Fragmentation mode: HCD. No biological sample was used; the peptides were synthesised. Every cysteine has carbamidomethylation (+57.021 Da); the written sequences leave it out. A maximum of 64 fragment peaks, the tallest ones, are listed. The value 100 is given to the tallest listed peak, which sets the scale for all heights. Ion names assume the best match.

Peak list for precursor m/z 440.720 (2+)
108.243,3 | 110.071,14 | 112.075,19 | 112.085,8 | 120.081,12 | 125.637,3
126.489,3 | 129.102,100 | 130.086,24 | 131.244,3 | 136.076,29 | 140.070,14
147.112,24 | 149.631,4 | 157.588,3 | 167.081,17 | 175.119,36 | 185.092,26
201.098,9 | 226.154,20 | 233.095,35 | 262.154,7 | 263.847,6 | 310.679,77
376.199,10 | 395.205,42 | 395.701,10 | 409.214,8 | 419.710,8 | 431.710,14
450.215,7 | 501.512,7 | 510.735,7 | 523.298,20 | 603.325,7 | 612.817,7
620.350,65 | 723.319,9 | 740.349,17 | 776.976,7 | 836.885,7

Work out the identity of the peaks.
y1 +R (175.119), y3 +GY (395.205), y4 +K (523.298), y4++ (262.154), y5 +P (620.350), y5++ (310.679), y6++ +M (376.199), y5-NH3 (603.325), a2 (233.095), int(PK) (226.154), R-NH3 immonium (112.085), Y immonium (136.076)

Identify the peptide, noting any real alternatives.
EMPKGYR, 0.99